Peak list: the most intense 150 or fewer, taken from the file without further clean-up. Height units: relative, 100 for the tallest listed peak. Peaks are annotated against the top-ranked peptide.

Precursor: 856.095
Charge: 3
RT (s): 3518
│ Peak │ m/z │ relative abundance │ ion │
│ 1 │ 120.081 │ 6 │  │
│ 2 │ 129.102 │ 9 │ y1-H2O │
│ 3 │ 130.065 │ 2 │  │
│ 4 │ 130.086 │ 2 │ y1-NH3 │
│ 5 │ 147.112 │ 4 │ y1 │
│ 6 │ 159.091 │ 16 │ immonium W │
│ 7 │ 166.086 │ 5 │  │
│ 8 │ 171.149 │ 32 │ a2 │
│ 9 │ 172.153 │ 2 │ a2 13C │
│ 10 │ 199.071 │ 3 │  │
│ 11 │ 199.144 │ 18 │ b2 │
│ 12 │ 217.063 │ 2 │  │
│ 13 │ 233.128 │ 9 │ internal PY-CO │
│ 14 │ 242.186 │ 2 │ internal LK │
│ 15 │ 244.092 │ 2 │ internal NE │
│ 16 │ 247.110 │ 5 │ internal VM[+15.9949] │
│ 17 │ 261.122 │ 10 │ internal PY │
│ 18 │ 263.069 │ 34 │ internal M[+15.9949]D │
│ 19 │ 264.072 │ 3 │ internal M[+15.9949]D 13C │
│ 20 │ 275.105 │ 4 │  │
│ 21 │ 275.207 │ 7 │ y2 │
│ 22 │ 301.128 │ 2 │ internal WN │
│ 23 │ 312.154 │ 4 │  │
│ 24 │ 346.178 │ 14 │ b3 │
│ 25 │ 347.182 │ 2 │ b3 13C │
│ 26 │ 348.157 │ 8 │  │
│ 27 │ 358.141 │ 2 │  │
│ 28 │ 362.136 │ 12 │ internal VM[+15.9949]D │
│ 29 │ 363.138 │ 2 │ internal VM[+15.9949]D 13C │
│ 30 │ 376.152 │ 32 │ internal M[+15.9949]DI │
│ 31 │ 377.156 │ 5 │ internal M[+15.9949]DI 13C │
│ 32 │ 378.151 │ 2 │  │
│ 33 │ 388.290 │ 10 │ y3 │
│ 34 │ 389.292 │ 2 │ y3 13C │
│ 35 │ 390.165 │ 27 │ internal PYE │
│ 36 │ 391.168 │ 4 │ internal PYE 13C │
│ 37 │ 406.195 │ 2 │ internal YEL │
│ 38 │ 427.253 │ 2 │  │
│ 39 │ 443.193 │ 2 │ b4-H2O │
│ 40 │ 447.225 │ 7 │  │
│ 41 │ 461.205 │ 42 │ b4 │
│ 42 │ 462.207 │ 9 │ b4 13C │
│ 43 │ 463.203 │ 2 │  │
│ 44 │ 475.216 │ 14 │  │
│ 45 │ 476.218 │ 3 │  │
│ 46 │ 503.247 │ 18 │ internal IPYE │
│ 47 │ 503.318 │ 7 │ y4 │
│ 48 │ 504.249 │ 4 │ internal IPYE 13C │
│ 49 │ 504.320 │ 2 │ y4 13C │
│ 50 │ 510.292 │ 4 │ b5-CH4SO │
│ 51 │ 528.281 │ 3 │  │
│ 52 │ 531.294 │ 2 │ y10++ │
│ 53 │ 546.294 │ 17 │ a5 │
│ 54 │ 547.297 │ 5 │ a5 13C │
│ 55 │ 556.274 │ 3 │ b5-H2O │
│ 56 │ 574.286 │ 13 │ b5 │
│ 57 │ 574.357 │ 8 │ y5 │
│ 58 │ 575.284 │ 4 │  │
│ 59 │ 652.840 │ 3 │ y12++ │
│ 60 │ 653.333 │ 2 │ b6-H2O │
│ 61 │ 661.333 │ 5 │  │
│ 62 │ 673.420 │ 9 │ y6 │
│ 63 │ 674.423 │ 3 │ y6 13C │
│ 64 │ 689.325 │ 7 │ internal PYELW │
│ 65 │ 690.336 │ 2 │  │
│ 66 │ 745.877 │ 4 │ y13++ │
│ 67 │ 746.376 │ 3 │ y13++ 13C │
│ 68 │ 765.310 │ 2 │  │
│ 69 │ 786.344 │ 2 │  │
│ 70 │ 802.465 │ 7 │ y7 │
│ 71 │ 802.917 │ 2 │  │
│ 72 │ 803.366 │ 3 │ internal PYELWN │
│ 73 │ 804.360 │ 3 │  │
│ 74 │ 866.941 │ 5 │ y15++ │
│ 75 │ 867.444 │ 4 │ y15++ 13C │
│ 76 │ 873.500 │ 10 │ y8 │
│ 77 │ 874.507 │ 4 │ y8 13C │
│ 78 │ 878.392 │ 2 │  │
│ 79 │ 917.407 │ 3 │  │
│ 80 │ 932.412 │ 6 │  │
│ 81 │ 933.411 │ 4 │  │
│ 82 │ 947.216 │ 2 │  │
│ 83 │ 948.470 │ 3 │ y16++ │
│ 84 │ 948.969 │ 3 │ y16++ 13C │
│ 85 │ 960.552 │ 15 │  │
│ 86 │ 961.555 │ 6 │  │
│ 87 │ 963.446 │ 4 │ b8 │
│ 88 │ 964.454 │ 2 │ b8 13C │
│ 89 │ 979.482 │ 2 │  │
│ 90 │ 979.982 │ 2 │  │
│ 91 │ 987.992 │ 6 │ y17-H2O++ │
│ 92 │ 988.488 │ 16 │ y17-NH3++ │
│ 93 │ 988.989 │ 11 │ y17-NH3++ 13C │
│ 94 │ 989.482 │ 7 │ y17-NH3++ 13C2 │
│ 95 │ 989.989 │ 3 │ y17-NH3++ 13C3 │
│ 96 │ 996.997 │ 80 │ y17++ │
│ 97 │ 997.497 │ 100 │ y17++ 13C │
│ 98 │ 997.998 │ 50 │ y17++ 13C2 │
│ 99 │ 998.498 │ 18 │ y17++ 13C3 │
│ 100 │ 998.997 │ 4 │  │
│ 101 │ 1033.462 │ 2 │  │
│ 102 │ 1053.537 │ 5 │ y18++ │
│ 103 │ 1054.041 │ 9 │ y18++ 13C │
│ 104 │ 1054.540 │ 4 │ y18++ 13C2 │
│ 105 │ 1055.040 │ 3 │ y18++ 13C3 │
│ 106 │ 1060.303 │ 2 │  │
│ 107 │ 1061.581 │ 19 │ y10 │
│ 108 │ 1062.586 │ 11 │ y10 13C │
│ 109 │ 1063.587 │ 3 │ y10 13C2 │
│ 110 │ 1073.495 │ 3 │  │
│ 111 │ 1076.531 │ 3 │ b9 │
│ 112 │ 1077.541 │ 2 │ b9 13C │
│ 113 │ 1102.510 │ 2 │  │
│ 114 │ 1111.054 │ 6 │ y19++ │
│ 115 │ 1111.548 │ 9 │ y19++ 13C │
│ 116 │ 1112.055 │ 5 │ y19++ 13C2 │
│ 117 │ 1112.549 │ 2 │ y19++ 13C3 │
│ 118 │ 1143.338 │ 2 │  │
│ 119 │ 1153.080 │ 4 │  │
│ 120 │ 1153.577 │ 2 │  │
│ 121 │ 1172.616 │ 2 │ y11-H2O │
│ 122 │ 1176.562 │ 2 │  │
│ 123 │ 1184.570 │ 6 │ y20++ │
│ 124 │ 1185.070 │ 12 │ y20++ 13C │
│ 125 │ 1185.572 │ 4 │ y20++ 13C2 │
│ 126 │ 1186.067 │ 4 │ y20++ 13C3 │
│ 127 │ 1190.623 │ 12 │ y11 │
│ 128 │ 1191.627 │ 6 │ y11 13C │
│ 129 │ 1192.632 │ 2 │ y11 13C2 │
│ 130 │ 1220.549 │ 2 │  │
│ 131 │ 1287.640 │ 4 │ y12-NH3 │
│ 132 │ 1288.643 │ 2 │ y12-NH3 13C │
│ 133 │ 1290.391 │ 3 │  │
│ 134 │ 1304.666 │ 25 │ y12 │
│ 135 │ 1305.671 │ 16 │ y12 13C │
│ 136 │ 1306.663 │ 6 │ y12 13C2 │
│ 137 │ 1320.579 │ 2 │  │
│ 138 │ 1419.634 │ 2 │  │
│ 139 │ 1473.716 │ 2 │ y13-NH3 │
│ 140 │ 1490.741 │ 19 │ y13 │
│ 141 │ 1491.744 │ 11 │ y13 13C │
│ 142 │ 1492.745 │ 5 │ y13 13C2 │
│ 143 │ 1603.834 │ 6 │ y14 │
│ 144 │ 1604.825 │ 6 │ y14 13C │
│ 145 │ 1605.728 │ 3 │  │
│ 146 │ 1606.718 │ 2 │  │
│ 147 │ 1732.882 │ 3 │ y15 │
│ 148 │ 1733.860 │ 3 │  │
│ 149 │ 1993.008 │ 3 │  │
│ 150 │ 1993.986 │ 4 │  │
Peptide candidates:
1. VVM[+15.9949]DIPYELWNETSAEVADLKK (99%)
Modified residues: oxidation on M3
Formula: C115H180N26O38S
Calculated mass: 2565.2673 Da
Bond coverage: 19 of 21
Source protein: Protein canopy homolog 3 (CNPY3, Q9BT09)
Taxon: Homo sapiens
Observed mass: 2565.263 Da

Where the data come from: Biological source: Homo sapiens. Protease for the digest: trypsin. Acquired with HCD fragmentation.